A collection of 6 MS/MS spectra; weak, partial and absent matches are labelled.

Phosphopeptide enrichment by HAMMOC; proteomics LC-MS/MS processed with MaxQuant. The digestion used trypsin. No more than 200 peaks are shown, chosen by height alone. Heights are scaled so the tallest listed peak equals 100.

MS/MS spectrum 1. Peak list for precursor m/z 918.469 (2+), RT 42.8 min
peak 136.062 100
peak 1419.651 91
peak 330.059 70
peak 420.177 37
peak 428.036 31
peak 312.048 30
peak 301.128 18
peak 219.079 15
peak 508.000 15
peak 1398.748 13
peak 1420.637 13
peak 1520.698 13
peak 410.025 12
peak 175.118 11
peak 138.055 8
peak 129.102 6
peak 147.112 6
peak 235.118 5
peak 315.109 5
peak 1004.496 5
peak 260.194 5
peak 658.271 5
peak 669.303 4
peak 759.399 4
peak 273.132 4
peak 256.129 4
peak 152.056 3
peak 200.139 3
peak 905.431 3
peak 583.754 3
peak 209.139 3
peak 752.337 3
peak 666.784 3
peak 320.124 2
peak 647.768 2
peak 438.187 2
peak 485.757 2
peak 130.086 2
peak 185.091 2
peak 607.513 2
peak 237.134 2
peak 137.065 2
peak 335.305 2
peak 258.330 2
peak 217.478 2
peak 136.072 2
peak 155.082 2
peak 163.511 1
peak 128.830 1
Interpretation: HYHPEDATTNPSLLLK (high, 90%)
Theoretical neutral mass: 1834.9214 Da
Order not shown by the fragments: H1-Y2, P4-L14
Peak annotations: {"129.10": "y1-H2O", "130.09": "y1-NH3", "147.11": "y1", "260.19": "y2", "273.13": "a2", "301.13": "b2", "420.18": "b3-H2O", "438.19": "b3", "666.78": "b12-H2O 2+", "759.40": "y14-H2O 2+", "1398.75": "y13"}

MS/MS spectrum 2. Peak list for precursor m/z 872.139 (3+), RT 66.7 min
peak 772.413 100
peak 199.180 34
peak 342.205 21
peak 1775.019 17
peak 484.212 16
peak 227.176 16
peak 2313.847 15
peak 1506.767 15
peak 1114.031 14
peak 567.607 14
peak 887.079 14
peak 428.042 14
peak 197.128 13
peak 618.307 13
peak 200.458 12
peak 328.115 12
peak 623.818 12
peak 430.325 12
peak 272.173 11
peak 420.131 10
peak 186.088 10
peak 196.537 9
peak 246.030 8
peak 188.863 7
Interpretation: LIDETGVAPVINQIELHPLMQQR (low, 60%)
Peak annotations: {"197.13": "PV internal", "199.18": "a2", "227.18": "b2", "342.21": "b3", "772.41": "y6", "1506.77": "y12"}

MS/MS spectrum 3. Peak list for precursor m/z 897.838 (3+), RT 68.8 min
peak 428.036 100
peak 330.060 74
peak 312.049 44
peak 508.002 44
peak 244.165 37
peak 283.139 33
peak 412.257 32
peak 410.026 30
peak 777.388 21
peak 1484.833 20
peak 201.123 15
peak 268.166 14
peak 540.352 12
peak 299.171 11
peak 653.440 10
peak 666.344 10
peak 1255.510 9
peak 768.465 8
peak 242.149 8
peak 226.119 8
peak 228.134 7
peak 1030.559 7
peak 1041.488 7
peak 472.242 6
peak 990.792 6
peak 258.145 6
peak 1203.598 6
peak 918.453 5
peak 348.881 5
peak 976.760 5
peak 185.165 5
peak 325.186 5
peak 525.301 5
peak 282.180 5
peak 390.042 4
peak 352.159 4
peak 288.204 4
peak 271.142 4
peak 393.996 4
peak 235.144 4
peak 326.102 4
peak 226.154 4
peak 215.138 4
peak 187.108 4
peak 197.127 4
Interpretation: TGVPGIPANSTLVFDVELLDIKPAPK (high, 90%)
Theoretical neutral mass: 2690.4895 Da
Order not shown by the fragments: T1-V3, P4-I6, P7-V13, F14-L19, P23-A24, P25-K26
Peak annotations: {"226.15": "y2-H2O", "244.17": "y2", "258.15": "b3", "412.26": "y4", "525.30": "b6", "540.35": "y5", "653.44": "y6", "768.47": "y7", "1484.83": "y13"}

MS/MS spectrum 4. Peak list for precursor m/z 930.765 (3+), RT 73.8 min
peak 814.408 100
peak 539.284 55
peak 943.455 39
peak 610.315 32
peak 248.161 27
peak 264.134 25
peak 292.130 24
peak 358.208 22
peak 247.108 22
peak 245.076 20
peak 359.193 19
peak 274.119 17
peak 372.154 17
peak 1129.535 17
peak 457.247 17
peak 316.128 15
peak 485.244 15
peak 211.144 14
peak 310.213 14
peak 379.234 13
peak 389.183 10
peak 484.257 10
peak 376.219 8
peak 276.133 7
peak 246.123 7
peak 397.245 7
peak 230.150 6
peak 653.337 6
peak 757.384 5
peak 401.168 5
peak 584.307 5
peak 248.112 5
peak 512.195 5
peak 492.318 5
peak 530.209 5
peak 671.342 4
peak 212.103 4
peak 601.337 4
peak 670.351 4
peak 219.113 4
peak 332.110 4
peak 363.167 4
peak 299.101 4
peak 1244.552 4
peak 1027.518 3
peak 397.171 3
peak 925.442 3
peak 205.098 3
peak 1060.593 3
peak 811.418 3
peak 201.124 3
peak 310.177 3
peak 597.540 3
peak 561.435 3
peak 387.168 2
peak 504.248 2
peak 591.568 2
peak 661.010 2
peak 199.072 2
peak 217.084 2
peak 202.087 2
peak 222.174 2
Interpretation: QYPIVSIEDGLDESDWEGFAYQTK (very high, 99%)
Theoretical neutral mass: 2789.2708 Da
Order not shown by the fragments: Q1-Y2, I4-V5, S6-S14, T23-K24
Peak annotations: {"199.07": "ES-H2O internal", "201.12": "SI internal", "205.10": "GF internal", "211.14": "PI internal", "217.08": "ES internal", "219.11": "FA internal", "230.15": "y2-H2O", "245.08": "ED internal", "248.16": "y2", "264.13": "a2", "274.12": "b2-H2O", "276.13": "GFA internal", "292.13": "b2", "310.21": "PIV internal", "316.13": "WE internal", "332.11": "DES internal", "358.21": "y3-H2O", "359.19": "y3-NH3", "363.17": "AYQ internal", "372.15": "b3-NH3", "376.22": "y3", "389.18": "b3", "397.25": "PIVS internal", "401.17": "DGLD internal", "484.26": "b4-H2O", "485.24": "b4-NH3", "539.28": "y4", "584.31": "b5-NH3", "601.34": "b5", "610.32": "y5", "670.35": "b6-H2O", "671.34": "b6-NH3", "757.38": "y6", "814.41": "y7", "925.44": "y8-H2O", "943.46": "y8", "1027.52": "b9-H2O", "1129.54": "y9", "1244.55": "y10"}

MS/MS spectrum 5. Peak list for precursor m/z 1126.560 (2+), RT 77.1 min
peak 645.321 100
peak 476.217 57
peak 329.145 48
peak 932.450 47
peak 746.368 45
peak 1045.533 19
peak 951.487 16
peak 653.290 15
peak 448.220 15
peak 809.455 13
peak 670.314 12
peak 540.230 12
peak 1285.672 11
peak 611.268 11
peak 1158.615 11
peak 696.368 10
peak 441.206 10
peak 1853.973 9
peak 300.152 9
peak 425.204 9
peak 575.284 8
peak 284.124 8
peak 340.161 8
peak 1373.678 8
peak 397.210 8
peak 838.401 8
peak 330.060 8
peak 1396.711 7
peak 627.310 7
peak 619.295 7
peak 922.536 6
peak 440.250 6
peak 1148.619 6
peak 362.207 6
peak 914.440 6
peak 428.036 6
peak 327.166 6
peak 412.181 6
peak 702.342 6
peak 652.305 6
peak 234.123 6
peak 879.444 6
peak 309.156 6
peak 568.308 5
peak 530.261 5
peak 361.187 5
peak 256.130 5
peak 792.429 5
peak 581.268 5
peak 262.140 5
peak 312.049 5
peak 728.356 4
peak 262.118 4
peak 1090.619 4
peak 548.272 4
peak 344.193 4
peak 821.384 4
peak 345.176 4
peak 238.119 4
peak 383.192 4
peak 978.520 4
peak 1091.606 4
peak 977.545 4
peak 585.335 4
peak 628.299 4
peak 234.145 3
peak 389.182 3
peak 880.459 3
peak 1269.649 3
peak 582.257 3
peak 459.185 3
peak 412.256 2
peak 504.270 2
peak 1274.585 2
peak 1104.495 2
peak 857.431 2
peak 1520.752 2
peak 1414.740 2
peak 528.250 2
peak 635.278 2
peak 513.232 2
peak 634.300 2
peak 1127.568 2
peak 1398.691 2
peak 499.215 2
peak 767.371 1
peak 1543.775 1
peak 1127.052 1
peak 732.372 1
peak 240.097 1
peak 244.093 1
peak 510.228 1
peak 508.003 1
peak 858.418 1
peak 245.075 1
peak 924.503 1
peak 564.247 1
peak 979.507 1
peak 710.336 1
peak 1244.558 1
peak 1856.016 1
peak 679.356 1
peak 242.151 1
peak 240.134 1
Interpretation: [Gln->pyro-Glu]-QEAIDAVEQHGIVFIDEIDK (high, 90%)
Theoretical neutral mass: 2251.1008 Da
Order not shown by the fragments: Q1-I4, E8-Q9, E17-I18, D19-K20
Peak annotations: {"262.14": "y2", "284.12": "a3", "397.21": "a4", "425.20": "b4", "504.27": "y4", "540.23": "b5", "581.27": "b11 2+", "611.27": "b6", "619.30": "y5", "710.34": "b7", "732.37": "y6", "821.38": "b8-H2O", "879.44": "y7", "978.52": "y8", "1091.61": "y9", "1104.50": "b10", "1148.62": "y10", "1274.59": "b12", "1285.67": "y11", "1373.68": "b13", "1396.71": "y12-NH3", "1520.75": "b14"}

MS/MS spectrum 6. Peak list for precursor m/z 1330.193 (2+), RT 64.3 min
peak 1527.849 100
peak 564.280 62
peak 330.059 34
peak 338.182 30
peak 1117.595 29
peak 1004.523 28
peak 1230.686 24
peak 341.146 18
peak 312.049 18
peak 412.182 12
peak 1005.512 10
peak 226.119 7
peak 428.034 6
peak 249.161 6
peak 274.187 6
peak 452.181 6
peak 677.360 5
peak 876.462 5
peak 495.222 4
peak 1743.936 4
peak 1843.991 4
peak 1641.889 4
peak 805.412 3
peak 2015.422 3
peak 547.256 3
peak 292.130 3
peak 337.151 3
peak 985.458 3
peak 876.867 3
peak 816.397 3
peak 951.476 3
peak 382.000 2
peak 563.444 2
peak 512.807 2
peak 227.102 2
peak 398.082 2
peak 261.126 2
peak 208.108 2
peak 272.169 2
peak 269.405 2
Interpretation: LYQPQDATTNPSLILGAAQIPEYR (high, 90%)
Theoretical neutral mass: 2658.3653 Da
Order not shown by the fragments: L1-A7, P11-L13, G16-A17, P21-E22, Y23-R24
Peak annotations: {"226.12": "QP internal", "227.10": "PE internal", "249.16": "a2", "292.13": "YQ internal", "338.18": "y2", "341.15": "PQD internal", "412.18": "PQDA internal", "547.26": "y4-NH3", "564.28": "y4", "677.36": "y5", "805.41": "y6", "816.40": "b7", "876.46": "y7", "1004.52": "y9", "1117.60": "y10", "1230.69": "y11", "1527.85": "y14", "1641.89": "y15", "1843.99": "y17"}